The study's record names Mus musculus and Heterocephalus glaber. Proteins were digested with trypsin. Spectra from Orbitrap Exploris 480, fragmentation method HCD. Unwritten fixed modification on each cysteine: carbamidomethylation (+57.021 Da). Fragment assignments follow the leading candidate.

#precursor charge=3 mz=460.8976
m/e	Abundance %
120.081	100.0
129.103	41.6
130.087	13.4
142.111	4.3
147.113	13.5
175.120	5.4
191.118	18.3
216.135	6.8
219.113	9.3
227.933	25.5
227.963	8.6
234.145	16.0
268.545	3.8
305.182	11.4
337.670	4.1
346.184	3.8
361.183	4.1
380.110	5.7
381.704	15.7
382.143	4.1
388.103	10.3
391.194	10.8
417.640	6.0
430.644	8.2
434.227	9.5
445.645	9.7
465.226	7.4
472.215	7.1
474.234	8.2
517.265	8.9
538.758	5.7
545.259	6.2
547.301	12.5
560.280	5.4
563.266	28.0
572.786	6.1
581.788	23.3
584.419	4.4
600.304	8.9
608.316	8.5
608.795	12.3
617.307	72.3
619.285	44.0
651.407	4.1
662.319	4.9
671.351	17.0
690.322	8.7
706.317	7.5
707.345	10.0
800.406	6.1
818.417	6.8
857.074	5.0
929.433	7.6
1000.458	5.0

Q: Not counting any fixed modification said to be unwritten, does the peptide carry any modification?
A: No.

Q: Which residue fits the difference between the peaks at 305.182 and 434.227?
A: The difference is 129.045, which corresponds to glutamate (E), residue mass 129.043.

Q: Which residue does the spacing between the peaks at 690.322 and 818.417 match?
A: Gap of 128.095 observed, consistent with residue mass 128.095 for lysine (K).

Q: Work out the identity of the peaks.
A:
ion	m/z
y1 +K	147.11
y2 +S	234.15
y3 +A	305.18
y4 +E	434.23
y5 +E	563.27
y6²⁺ +K	346.18
y7²⁺ +A	381.70
y9²⁺ +RD	517.27
y10²⁺ +E	581.79
y11²⁺ +A	617.31
b2 +FA	219.11
b5 +ERD	619.29
b6 +A	690.32
b7 +K	818.42
b8²⁺ +E	474.23
b9²⁺ +E	538.76
y1-H2O	129.10
y1-NH3	130.09
y2-H2O	216.14
y5-H2O	545.26
y6-NH3²⁺	337.67
y10-H2O²⁺	572.79
b7-H2O	800.41
b8-H2O²⁺	465.23
a2	191.12
internal AERD	472.22
imm(F)	120.08

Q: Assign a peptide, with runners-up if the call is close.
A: FAERDAKEEASK, 99%

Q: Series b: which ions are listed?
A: b2, b5, b6, b7, b8 and b9.